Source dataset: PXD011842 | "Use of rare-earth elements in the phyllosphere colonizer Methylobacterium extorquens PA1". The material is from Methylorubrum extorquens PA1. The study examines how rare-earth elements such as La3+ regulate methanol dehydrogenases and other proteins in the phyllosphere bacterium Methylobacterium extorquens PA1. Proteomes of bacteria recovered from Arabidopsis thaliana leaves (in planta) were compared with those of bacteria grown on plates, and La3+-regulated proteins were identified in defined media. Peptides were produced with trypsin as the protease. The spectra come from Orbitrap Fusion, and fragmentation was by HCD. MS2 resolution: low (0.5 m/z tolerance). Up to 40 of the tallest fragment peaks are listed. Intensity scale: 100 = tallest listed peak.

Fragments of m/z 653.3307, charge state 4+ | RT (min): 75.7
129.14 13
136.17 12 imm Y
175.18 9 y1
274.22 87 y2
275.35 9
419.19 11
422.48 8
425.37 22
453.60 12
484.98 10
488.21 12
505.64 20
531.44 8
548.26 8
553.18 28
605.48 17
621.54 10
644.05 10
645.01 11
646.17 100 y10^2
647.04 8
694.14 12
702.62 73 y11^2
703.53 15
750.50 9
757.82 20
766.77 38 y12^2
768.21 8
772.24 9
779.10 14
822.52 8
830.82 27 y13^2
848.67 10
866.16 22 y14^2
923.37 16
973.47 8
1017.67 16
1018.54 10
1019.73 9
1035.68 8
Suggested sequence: YKGLGEMTAQQLWETTLDRDVR
Estimated confidence: 0.90
Error: +1.1 ppm
Backbone bonds with an ion: 7 of 21
Order not fixed by the main ion series: Y1-T8, W13-D20